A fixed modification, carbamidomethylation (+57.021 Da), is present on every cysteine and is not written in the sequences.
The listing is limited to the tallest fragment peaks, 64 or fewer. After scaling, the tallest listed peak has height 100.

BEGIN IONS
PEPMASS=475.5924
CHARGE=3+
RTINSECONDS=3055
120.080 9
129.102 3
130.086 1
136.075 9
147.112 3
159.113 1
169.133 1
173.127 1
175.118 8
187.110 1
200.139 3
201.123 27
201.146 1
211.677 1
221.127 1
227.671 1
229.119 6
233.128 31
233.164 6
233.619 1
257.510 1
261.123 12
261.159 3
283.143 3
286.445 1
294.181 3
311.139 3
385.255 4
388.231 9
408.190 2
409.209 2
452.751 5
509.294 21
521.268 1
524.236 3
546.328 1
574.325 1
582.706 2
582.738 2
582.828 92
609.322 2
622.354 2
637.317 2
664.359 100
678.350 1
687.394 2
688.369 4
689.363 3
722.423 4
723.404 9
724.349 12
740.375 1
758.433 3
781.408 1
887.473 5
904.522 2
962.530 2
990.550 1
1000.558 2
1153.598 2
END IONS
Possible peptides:
* PYFLEAYRPIR | 0.99
PTMs: none | Calculated mass: 1423.7612 Da | Intensity explained: 74% | Cleavages seen: 7 of 10 | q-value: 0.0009 | Species: Homo sapiens | Neutral mass: 1423.755 Da | Order not shown by the fragments: A6-R8, P9-I10
Annotation: 120.080 (Imm-F), 136.075 (Imm-Y), 175.118 (y1+), 233.128 (a2+), 233.164 (internal FL-CO), 261.123 (b2+), 261.159 (internal FL), 283.143 (internal YF-CO), 311.139 (internal YF), 385.255 (y3+), 388.231 (y6++), 408.190 (b3+), 452.751 (y7++), 509.294 (y8++), 582.828 (y9++), 664.359 (y10++), 687.394 (y5-NH3+), 758.433 (y6-NH3+), 887.473 (y7-NH3+), 1000.558 (y8-NH3+)

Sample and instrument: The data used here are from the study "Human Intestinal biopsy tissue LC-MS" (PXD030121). This one is from Homo sapiens. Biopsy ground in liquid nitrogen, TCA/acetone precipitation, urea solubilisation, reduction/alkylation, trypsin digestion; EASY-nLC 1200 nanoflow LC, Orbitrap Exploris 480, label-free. The sample: material: colon biopsy tissue; clinical group: severe ulcerative colitis; treatment: none (no infliximab history). Proteolysis: trypsin. Instrument = Orbitrap Exploris 480; fragmentation = HCD.